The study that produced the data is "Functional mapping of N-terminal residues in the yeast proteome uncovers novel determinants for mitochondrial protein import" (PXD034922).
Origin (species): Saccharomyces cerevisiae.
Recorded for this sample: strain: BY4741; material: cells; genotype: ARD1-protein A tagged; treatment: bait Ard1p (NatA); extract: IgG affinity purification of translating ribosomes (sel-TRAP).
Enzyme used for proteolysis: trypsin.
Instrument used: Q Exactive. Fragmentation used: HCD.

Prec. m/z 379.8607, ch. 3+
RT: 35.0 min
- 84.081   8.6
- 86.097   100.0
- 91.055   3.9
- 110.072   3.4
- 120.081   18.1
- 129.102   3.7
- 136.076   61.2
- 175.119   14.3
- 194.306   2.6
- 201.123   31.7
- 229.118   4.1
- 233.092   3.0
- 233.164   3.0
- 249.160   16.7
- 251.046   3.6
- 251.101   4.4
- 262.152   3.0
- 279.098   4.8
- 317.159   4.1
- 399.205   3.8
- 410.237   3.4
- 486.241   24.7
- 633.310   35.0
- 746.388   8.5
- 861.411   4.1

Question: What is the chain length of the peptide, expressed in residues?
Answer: Peptide length = 9 residues.

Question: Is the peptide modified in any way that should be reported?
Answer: No, none to report.

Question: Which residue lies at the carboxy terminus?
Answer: R = arginine.

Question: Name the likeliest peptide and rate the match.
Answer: LYDIFSHSR (prob. 0.99)

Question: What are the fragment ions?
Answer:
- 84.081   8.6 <unassigned>
- 86.097   100.0 <L/I immonium>
- 91.055   3.9 <unassigned>
- 110.072   3.4 <H immonium>
- 120.081   18.1 <F immonium>
- 129.102   3.7 <unassigned>
- 136.076   61.2 <Y immonium>
- 175.119   14.3 <y1>
- 194.306   2.6 <unassigned>
- 201.123   31.7 <int DI-CO>
- 229.118   4.1 <int DI>
- 233.092   3.0 <unassigned>
- 233.164   3.0 <unassigned>
- 249.160   16.7 <a2>
- 251.046   3.6 <unassigned>
- 251.101   4.4 <int YD-CO>
- 262.152   3.0 <y2>
- 279.098   4.8 <int YD>
- 317.159   4.1 <y5 2+>
- 399.205   3.8 <y3>
- 410.237   3.4 <unassigned>
- 486.241   24.7 <y4>
- 633.310   35.0 <y5>
- 746.388   8.5 <y6>
- 861.411   4.1 <y7>

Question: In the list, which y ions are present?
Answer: y1, y2, y3, y4, y5, y6 and y7.

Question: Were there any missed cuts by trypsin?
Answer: Missed cleavages: none.